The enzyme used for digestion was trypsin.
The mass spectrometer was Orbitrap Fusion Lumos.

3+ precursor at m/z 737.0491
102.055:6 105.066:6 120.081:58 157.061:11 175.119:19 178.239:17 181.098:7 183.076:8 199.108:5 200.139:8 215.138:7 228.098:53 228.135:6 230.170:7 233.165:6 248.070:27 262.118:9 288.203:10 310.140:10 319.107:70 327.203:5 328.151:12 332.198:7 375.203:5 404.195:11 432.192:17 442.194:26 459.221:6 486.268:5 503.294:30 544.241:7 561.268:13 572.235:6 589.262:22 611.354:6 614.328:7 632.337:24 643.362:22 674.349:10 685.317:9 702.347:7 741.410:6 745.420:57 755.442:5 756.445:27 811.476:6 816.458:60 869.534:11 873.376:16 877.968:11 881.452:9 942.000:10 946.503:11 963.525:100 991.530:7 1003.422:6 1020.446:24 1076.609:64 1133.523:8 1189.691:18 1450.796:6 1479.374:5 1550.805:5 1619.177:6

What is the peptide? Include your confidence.
SC(+57.02)AIPTENFLIFALENTLR (prob. 99%)

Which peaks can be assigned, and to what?
102.055 -> imm E, 120.081 -> imm F, 175.119 -> y1, 181.098 -> internal PT-H2O, 199.108 -> internal PT, 215.138 -> internal TL, 248.070 -> b2, 262.118 -> internal NF, 288.203 -> y2, 310.140 -> internal PTE-H2O, 319.107 -> b3, 328.151 -> internal PTE, 332.198 -> internal IFA, 375.203 -> internal NFL, 404.195 -> a4, 432.192 -> b4, 442.194 -> internal PTEN, 486.268 -> y4-NH3, 503.294 -> y4, 589.262 -> internal PTENF, 614.328 -> y5-H2O, 632.337 -> y5, 702.347 -> internal PTENFL, 745.420 -> y6, 816.458 -> y7, 873.376 -> b8, 946.503 -> y8-NH3, 963.525 -> y8, 1003.422 -> b9-NH3, 1020.446 -> b9, 1076.609 -> y9, 1133.523 -> b10, 1189.691 -> y10, 1450.796 -> y12

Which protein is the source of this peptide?
EGF-like domain-containing protein (LRP2, A0ABI8A380), residues 2382 to 2400.

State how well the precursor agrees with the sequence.
That is an error of +0.3 ppm, since the calculated m/z is 737.0489.

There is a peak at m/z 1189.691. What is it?
The peak at m/z 1189.691 comes from y10, that is, the last 10 residues (LIFALENTLR), charge 1+.